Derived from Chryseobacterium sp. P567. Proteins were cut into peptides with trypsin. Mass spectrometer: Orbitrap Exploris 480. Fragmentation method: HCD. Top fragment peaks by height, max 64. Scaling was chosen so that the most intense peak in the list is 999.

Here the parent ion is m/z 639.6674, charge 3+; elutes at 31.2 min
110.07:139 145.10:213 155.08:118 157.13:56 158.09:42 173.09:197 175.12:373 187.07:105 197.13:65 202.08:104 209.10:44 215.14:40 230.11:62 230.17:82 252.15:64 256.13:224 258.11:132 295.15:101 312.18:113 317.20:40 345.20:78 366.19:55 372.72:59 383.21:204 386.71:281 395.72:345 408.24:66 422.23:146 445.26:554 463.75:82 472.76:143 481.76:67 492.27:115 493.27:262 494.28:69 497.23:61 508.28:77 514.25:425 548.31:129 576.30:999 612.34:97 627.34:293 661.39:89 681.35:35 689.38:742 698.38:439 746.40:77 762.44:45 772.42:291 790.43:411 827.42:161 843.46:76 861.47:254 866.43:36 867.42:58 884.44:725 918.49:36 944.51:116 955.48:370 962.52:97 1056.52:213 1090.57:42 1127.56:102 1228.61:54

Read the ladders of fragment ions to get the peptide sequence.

Taking the precursor at m/z 639.6674 with its charge of 3+, we get a neutral mass of 1915.980 Da.

Series: y; read from: C-terminus; start: water plus a proton (19.018):
y1 175.12: +156.10 = R
y2 312.18: +137.06 = H
y3 383.21: +71.03 = A
y4 514.25: +131.04 = M
y5 627.34: +113.09 = L/I
y6 698.38: +71.04 = A
y7 827.42: +129.04 = E
y8 884.44: +57.02 = G
y9 955.48: +71.04 = A
y10 1056.52: +101.04 = T
y11 1127.56: +71.04 = A
y12 1228.61: +101.05 = T
Difference between MH+ and the last y ion: 688.38 = a gap of unknown composition

In the b series, reading runs from the N-terminus and begins at a proton (1.007):
b1 317.20: +316.19 = S with the terminal +229.16
b2 445.26: +128.06 = Q
b3 576.30: +131.04 = M
b4 689.38: +113.08 = L/I
b5 790.43: +101.05 = T
b6 861.47: +71.04 = A
b7 962.52: +101.05 = T
b 1090.57: +128.05 = a gap that could be Q, or A + G

The peptide assignment is (tmt)-SQMLTATAGEAIMAHR, for which the calculated mass is 1915.981 Da. These steps cannot tell L from I.

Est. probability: 99%
Assigned peaks: 110.07 imm. H, 145.10 internal TA-CO, 155.08 internal TA-H2O, 158.09 y1-NH3, 173.09 internal TA, 175.12 y1, 187.07 internal GE, 197.13 internal LT-H2O, 209.10 internal AH, 215.14 internal LT, 230.11 internal TAG, 230.17 whole tag, 258.11 internal AGE, 295.15 y2-NH3, 312.18 y2, 317.20 b1, 366.19 y3-NH3, 383.21 y3, 445.26 b2, 497.23 y4-NH3, 514.25 y4, 548.31 a3, 576.30 b3, 627.34 y5, 661.39 a4, 681.35 y6-NH3, 689.38 b4, 698.38 y6, 762.44 a5, 772.42 b5-H2O, 790.43 b5, 827.42 y7, 843.46 b6-H2O, 861.47 b6, 866.43 y8-H2O, 867.42 y8-NH3, 884.44 y8, 944.51 b7-H2O, 955.48 y9, 962.52 b7, 1056.52 y10, 1090.57 b9, 1127.56 y11, 1228.61 y12